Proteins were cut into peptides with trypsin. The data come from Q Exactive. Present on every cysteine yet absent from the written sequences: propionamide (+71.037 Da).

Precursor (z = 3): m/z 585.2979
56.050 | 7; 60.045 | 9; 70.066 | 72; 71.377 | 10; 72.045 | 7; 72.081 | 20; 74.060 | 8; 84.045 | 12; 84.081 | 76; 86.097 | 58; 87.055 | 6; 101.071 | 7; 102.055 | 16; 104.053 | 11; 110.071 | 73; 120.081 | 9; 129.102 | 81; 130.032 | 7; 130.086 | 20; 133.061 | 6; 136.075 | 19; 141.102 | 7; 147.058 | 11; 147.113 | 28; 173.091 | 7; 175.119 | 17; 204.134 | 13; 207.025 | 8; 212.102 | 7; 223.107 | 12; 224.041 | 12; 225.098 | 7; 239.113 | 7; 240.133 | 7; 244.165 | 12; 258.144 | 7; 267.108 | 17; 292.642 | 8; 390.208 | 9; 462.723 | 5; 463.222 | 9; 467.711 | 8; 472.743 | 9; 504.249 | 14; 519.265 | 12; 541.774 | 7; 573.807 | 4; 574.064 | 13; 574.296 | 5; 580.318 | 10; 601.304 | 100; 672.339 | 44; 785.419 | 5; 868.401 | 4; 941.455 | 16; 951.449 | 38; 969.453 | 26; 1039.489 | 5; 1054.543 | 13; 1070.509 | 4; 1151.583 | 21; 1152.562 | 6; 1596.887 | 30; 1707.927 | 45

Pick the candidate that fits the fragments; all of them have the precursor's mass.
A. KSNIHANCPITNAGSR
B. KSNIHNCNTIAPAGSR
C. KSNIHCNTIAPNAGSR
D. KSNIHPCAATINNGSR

C = KSNIHCNTIAPNAGSR. The matched b and y ions number 4 for A, 4 for B, 10 for C and 2 for D.

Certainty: almost certain, 99%
Peak annotations:
* 175.12 = y1
* 390.21 = y4
* 504.25 = y5
* 601.30 = y6
* 672.34 = y7
* 785.42 = y8
* 580.32 = b5
* 868.40 = b7
* 969.45 = b8
* 541.77 = b9++
* 292.64 = y6-NH3++
* 951.45 = b8-H2O
* 941.46 = a8
* 212.10 = int PN
* 60.05 = Imm-S
* 70.07 = Imm-P
* 74.06 = Imm-T
* 84.08 = Imm-K-NH3
* 86.10 = Imm-L/I
* 87.06 = Imm-N
* 110.07 = Imm-H